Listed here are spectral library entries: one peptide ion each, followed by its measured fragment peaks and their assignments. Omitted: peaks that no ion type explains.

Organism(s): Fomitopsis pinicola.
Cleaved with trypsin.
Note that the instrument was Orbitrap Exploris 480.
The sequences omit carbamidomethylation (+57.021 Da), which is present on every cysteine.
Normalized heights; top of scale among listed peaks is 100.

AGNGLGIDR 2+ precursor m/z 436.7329
129.066	18	b2
158.093	11	y1-NH3
175.119	100	y1
290.145	32	y2
300.133	9	b4
460.250	72	y4
801.422	14	y8
Match probability: 0.99

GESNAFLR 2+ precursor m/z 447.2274
120.080	100	imm. F
159.076	63	a2
175.119	76	y1
187.073	30	b2
274.103	11	b3
288.204	30	y2
435.275	27	y3
506.311	17	y4
620.352	25	y5
701.324	15	b7-H2O
707.383	69	y6
Match probability: 0.99

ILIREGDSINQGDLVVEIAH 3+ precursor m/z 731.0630
156.077	83	y1
199.180	100	a2
227.114	67	y2
227.175	46	b2
298.143	20	DSI-H2O internal
316.150	19	DSI internal
342.202	45	VEI internal
568.309	51	y5
667.380	39	y6
797.452	41	b7
866.470	34	b8-H2O
884.486	86	b8
969.575	48	a9
997.568	74	b9
1111.604	28	b10
Match probability: 0.99

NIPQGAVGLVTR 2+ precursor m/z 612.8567
175.119	15	y1
198.124	9	PQ-CO internal
200.139	76	a2
226.119	40	PQ internal
228.135	12	b2
283.141	10	PQG internal
354.176	5	PQGA internal
441.762	8	y9-H2O++
453.248	5	b4
490.781	18	y10-NH3++
499.290	53	y10++
545.342	22	y5
644.413	12	y6
715.457	6	y7
772.467	69	y8
883.500	11	y9-NH3
900.525	27	y9
997.575	100	y10
Match probability: 0.99